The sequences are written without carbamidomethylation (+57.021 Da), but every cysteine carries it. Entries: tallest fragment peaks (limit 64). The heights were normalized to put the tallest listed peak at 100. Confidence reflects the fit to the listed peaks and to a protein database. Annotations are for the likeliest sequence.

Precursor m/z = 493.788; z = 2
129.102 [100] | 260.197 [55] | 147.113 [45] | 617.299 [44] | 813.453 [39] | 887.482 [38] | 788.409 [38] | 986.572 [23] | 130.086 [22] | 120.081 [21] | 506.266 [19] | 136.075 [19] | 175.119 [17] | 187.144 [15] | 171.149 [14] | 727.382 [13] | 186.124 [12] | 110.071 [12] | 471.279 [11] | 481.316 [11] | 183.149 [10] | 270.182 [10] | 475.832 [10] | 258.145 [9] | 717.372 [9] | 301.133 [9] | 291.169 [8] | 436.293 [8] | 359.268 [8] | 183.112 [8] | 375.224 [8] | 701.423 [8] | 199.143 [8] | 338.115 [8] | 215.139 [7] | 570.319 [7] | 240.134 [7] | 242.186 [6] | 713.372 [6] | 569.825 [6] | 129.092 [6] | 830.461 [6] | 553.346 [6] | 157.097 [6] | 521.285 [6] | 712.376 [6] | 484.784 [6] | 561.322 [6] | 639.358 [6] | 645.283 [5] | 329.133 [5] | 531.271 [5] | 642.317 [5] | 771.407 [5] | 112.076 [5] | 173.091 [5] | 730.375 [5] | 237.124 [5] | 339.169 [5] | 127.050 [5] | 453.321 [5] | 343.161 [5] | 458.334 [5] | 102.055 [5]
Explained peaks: y1 +K 147.11, y2 +L 260.20, y3 +D 375.22, y4 +M 506.27, y5 +E[Dehydrated] 617.30, y6 +L 730.38, b4 481.32, b6 +MD 727.38, y1-18 129.10, y1-17 130.09, y2-18 242.19, y6-18 712.38, a4 453.32, precursor-18^2 484.78, precursor 986.57
Leading candidate: KKLE[Dehydrated]MDLK
Estimated probability: 90%
Not ruled out: none
PTMs: dehydration on E4; Intensity explained: 43%; Backbone bonds with an ion: 6 of 7; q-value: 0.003; Residues whose order the peaks leave open: none

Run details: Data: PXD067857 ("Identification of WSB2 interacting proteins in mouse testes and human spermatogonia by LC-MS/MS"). The study covers Homo sapiens and Mus musculus. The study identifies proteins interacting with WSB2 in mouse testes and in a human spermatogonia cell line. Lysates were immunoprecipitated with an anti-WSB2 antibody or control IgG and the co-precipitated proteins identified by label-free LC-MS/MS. Recorded for this sample: material: testis lysate; treatment: anti-WSB2 pull-down. The protease here was trypsin. Recorded on Orbitrap Fusion Lumos. The peak lists were processed by MaxQuant, which moves fragments of known charge to their 1+ m/z.